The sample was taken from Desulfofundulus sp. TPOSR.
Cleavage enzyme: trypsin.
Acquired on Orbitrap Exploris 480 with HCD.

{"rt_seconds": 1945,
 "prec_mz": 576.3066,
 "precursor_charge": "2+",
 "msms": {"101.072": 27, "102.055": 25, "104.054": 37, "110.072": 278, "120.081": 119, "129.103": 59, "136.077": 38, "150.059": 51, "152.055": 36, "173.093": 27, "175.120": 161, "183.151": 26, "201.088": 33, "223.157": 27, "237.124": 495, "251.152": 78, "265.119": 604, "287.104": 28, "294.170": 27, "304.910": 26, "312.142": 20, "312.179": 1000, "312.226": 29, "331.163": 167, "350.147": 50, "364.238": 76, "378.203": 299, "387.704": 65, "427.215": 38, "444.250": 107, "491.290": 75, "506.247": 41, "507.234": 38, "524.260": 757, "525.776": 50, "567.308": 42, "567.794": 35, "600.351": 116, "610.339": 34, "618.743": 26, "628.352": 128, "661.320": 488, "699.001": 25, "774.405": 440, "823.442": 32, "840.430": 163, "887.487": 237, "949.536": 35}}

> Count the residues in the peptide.
9 amino acid residues.

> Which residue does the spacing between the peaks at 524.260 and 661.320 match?
Between the peaks lies a gap of 137.060, matching histidine (H), for which the residue mass is 137.059.

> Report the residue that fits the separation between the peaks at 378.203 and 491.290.
That is a gap of 113.087, so it matches leucine or isoleucine (L/I) (residue mass 113.084).

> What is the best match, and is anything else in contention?
* TYILHPDHR 99%

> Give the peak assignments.
110.072 [imm H], 136.077 [imm Y], 175.120 [y1], 223.157 [int(LH-CO)], 237.124 [a2], 251.152 [int(LH)], 265.119 [b2], 294.170 [y2-H2O], 312.179 [y2], 331.163 [y5++], 350.147 [int(HPD)], 364.238 [int(ILH)], 378.203 [b3], 387.704 [y6++], 444.250 [y7++], 491.290 [b4], 506.247 [y4-H2O], 507.234 [y4-NH3], 524.260 [y4], 525.776 [y8++], 567.794 [precursor-NH3++], 600.351 [a5], 610.339 [b5-H2O], 628.352 [b5], 661.320 [y5], 774.405 [y6], 840.430 [b7], 887.487 [y7]

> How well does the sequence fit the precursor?
Taking 576.3014 as the calculated m/z, the error equals +8.9 ppm.

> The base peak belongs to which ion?
Identity of m/z 312.179: y2 - the last 2 residues (HR), charge 1+.